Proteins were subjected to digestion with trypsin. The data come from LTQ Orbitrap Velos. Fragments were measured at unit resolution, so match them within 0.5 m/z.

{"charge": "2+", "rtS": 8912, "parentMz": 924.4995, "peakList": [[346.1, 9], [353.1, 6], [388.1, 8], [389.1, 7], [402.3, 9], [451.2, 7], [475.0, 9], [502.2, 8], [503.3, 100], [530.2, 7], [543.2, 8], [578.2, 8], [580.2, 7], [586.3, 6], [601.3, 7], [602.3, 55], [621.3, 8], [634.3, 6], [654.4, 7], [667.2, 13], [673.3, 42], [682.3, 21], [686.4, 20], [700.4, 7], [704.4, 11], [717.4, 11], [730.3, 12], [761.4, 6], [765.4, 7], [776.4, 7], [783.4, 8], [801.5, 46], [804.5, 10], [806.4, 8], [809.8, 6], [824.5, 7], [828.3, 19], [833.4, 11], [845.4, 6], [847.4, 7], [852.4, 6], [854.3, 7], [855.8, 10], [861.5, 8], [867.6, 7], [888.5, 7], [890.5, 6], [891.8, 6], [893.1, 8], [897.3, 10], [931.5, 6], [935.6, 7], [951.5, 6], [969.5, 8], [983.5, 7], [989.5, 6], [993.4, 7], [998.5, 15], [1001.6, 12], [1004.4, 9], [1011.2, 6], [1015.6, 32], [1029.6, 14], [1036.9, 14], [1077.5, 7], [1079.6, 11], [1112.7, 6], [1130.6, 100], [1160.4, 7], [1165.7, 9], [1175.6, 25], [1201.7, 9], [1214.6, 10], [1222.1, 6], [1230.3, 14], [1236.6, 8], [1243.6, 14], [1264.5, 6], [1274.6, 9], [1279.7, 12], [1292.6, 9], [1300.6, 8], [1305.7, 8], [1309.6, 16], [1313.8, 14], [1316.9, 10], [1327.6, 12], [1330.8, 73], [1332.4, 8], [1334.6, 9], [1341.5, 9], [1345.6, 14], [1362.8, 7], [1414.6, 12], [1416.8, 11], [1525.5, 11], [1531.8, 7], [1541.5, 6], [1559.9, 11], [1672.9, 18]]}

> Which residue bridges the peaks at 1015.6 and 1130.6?
gap=115.0; residue=aspartate (D); residue mass=115.0

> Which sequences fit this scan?
TESSISLDTIQAVTINR
Probability: 99%
Competing matches: none found

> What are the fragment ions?
b(4)-NH3 = 388.1; y(3) = 402.3; y(4) = 503.3; y(5) = 602.3; y(6) = 673.3; b(7)-H2O = 700.4; y(7)-H2O = 783.4; y(7) = 801.5; b(8) = 833.4; y(9)-NH3 = 998.5; y(9) = 1015.6; y(10) = 1130.6; b(11) = 1175.6; y(11) = 1243.6; b(13)-H2O = 1327.6; y(12) = 1330.8; b(13) = 1345.6; a(15) = 1531.8; b(15) = 1559.9

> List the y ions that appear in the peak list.
y3, y4, y5, y6, y7, y9, y10, y11 and y12.

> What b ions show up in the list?
b8, b11, b13 and b15.

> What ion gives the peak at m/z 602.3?
The m/z 602.3 peak is y(5), meaning the last 5 residues (VTINR), charge 1+.

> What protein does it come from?
Serine/threonine-protein phosphatase (CGC20_24540, A0A3S5H5F8), residues 29 to 45.